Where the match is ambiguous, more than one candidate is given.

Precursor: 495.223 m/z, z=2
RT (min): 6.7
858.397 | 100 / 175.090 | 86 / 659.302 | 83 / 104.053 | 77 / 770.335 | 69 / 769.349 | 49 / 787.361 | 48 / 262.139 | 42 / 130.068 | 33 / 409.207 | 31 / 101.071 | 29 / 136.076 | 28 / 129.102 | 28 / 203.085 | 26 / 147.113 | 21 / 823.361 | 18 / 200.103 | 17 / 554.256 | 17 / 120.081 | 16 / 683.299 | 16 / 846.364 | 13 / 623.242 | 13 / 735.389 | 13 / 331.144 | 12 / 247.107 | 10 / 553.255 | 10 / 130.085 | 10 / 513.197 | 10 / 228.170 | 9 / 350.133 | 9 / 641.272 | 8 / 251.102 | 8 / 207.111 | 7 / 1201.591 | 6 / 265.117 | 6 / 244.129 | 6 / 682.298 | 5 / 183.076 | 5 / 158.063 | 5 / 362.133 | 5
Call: MAQYSFDK (prob. 99%)
Mods: none; Formula: C44H64N10O14S; Explained intensity: 80%; Precursor neutral mass: 988.431 Da
Identified fragments: 147.113: y1; 262.139: y2; 409.207: y3; 659.302: y5; 787.361: y6; 858.397: y7; 203.085: b2; 331.144: b3; 129.102: y1-H2O; 130.085: y1-NH3; 244.129: y2-H2O; 769.349: y6-H2O; 770.335: y6-NH3; 175.090: a2; 200.103: int. AQ; 251.102: int. YS; 350.133: int. SFD; 513.197: int. YSFD; 101.071: imm(Q); 104.053: imm(M); 120.081: imm(F); 136.076: imm(Y)

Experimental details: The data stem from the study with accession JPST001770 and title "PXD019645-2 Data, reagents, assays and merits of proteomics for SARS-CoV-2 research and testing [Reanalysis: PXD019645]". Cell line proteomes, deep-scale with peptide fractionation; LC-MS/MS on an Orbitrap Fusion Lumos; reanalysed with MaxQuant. The protease used was trypsin. Note that the instrument was Orbitrap Fusion Lumos.